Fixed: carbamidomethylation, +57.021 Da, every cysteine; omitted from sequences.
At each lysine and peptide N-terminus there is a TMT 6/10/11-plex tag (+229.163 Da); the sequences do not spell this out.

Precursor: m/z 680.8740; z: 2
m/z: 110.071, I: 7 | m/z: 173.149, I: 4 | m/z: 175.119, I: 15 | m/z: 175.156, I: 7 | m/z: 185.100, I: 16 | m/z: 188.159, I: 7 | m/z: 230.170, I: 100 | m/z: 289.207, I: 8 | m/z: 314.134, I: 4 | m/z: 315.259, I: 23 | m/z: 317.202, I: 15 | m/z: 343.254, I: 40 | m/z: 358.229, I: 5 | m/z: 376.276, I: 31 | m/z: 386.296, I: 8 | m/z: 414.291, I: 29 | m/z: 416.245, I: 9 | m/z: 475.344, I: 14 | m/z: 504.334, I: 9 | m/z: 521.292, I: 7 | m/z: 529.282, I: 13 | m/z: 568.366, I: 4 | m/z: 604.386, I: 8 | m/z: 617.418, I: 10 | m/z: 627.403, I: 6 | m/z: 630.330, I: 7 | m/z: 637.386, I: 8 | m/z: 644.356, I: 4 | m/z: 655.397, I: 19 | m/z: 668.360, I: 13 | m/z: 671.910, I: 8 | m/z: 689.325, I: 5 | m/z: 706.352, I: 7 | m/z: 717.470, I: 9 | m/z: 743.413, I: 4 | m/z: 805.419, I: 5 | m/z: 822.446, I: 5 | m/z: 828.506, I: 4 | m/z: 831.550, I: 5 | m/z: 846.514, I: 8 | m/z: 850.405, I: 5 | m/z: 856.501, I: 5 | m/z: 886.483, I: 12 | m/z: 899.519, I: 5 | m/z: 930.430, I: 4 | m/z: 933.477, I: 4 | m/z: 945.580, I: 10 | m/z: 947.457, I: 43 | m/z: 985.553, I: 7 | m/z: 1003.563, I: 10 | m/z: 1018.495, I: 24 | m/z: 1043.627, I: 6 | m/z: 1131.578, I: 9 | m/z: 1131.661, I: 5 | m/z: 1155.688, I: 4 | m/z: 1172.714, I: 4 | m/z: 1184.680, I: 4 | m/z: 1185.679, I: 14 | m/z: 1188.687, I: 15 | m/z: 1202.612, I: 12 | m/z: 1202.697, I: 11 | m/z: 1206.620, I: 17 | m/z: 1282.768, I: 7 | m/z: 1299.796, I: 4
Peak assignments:
m/z 175.119: y1 +R
m/z 706.352: y6
m/z 850.405: y8 +GS
m/z 947.457: y9 +P
m/z 1018.495: y10 +A
m/z 343.254: b1 +L
m/z 414.291: b2 +A
m/z 568.366: b4 +PG
m/z 655.397: b5 +S
m/z 899.519: b7 +PF
m/z 689.325: y6-NH3
m/z 930.430: y9-NH3
m/z 637.386: b5-H2O
m/z 315.259: a1
m/z 386.296: a2
m/z 627.403: a5
m/z 230.170: cleaved tag
Match: LAPGSPFTGER
Reliability: 99%
PTMs: only the fixed ones; Formula: C58[13C]4H98N15[15N]O18; Theoretical neutral mass: 1359.7350 Da; Error: -1.1 ppm; Residues whose order the peaks leave open: P6-F7, T8-E10

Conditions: Proteolysis: trypsin. Mass spectrometer used: Orbitrap Fusion Lumos.